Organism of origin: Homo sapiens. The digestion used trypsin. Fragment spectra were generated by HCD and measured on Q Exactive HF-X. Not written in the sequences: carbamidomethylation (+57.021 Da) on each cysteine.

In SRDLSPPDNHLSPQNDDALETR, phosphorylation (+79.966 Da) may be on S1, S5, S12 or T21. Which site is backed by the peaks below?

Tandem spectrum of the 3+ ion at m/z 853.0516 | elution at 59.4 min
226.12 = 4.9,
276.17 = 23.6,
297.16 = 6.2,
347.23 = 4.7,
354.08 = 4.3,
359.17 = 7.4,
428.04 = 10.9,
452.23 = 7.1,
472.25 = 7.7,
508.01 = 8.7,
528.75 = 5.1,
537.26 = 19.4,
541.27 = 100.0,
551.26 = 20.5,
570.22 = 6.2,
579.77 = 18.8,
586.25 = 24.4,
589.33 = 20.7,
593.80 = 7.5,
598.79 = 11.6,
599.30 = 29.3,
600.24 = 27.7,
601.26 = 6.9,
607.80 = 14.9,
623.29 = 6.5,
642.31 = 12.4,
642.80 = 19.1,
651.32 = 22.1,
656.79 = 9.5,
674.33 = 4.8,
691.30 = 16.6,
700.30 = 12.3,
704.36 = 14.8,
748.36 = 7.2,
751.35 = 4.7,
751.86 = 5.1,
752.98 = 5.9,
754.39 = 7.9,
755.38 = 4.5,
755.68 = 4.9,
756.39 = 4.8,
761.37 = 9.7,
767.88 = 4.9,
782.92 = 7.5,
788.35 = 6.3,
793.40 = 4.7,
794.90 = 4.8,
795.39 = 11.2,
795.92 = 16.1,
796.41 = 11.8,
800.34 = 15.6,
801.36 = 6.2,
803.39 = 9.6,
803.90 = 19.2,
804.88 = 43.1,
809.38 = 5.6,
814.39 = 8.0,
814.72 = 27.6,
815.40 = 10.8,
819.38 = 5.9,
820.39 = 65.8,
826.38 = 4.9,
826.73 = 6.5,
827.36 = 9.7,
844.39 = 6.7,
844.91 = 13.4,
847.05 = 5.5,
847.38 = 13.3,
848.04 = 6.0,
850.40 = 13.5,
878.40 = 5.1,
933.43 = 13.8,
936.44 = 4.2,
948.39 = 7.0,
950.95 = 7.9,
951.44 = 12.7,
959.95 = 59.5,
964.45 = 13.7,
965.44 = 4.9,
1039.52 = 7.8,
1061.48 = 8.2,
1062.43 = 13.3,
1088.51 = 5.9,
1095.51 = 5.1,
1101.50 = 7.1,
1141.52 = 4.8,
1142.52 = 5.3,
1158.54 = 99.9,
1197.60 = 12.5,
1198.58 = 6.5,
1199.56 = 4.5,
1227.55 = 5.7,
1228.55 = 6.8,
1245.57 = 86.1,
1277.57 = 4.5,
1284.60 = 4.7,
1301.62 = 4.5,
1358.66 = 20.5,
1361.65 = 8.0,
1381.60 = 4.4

Fits S5, not S1: b3 at 359.17 and b4 at 472.25. There is a fit between b10^2+ at 600.24, y17^2+ at 959.95 and y11 at 1245.57 and S5, and none between b10^2+ at 600.24, y17^2+ at 959.95 and y11 at 1245.57 and S12. y17^2+ at 959.95, y10 at 1158.54 and y11 at 1245.57 will fit S5 but will not fit T21. The site of modification is S5; the peptide is SRDLS[Phospho]PPDNHLSPQNDDALETR.

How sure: 99%
Peak annotations: y2 +TR (276.17), y5 +ALE (589.33), y6 +D (704.36), y7 +D (819.38), y8 +N (933.43), y9 +Q (1061.48), y10 +P (1158.54), y10^2+ (579.77), y11 +S (1245.57), y11^2+ (623.29), y12 +L (1358.66), y13^2+ +H (748.36), y17^2+ (959.95), b3 +SRD (359.17), b4 +L (472.25), b8 (948.39), b9 +N (1062.43), b10^2+ +H (600.24), b11^2+ +L (656.79), b12^2+ +S (700.30), y10-NH3 (1141.52), y11-H2O (1227.55), y11-NH3 (1228.55), y17-H2O^2+ (950.95), y17-NH3^2+ (951.44), b5-H3PO4 (541.27), b8-H3PO4 (850.40), b9-H3PO4 (964.45), b10-H3PO4 (1101.50), b10-H3PO4^2+ (551.26), b11-H3PO4^2+ (607.80), b12-H3PO4 (1301.62), b12-H2O (1381.60), b12-H3PO4^2+ (651.32), b12-H2O^2+ (691.30), b16-H3PO4^2+ (878.40), precursor-H3PO4^3+ (820.39), precursor-H2O^3+ (847.05), precursor-NH3^3+ (847.38), PQ internal (226.12), NHLS internal (452.23), PPDNHL internal (674.33), y10-NH3 13C (1142.52)